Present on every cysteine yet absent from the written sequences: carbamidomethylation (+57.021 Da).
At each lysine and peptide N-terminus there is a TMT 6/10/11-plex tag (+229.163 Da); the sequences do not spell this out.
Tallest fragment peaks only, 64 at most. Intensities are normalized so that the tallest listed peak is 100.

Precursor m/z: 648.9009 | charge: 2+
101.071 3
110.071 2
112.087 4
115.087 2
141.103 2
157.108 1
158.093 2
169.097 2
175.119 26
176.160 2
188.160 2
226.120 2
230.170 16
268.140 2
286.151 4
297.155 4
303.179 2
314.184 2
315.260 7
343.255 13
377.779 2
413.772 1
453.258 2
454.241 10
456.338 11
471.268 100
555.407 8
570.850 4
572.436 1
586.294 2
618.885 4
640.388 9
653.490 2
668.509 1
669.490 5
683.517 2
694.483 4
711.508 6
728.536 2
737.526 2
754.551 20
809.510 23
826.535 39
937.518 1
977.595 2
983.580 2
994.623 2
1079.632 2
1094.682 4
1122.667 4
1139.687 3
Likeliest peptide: LLVRDPAQR
Confidence in the match: very strong, 99%
Close rivals: none
Precursor mass error: -0.3 ppm
Bond coverage: 7 of 8
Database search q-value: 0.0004
Order not fixed by the main ion series: P6-A7
Explained peaks: y(4) at 471.268 | b(5) at 826.535 | y(1) at 175.119 | b(5)-NH3 at 809.510 | cleaved tag at 230.170 | b(1) at 343.255 | b(2) at 456.338 | y(4)-NH3 at 454.241 | prec-NH3^2 at 640.388 | b(3) at 555.407 | a(1) at 315.260 | b(4) at 711.508 | y(2)-NH3 at 286.151 | internal-PAQ at 297.155 | imm(R-NH3) at 112.087 | b(4)-NH3 at 694.483 | imm(Q) at 101.071 | y(1)-NH3 at 158.093 | y(4)-H2O at 453.258 | internal-PA at 169.097 | y(5) at 586.294 | y(2) at 303.179 | b(7)-NH3 at 977.595 | b(7) at 994.623 | internal-PA-CO at 141.103 | a(4) at 683.517 | y(8)-NH3 at 937.518 | y(1)-H2O at 157.108 | b(5)^2 at 413.772

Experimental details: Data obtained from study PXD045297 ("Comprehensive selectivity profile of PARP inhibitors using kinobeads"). Species of origin: Homo sapiens. Kinobeads competition pull-down with PARP inhibitors (olaparib, talazoparib, niraparib) in a lysate mix of human cell lines and placenta, in a 9-point dose-response with TMT quantification. The aim is to find kinase off-targets of each inhibitor. Conditions of this sample: material: lysate mix of HEK293, K-562, HepG2 cells and placenta; method: kinobeads pull-down, TMT labelled. Digestion protease: trypsin.